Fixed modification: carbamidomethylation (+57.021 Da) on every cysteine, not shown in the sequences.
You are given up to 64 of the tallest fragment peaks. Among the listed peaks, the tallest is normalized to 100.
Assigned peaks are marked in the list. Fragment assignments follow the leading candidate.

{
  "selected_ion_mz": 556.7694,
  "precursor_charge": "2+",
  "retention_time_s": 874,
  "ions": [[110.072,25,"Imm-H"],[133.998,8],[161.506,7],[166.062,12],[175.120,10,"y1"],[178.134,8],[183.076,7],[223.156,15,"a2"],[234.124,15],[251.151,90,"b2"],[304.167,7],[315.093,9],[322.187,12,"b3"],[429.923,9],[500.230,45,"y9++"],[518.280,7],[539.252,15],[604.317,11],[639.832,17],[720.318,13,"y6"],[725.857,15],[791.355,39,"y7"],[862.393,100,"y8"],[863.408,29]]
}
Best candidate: LHAASEAEER
Match probability: 99%
Chemical formula: C45H73N15O18
Monoisotopic mass: 1111.5258 Da
Precursor mass error: -1.4 ppm
Species: Homo sapiens
Neutral mass: 1111.524 Da
Residues the ladder does not order: S5-E9

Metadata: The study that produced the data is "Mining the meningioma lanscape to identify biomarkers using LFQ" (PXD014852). The biological source of the sample is Homo sapiens. Conditions of this sample: material: brain tumor tissue; clinical group: meningioma. Enzymatic digestion was performed using trypsin. Recorded with HCD fragmentation (instrument: Q Exactive).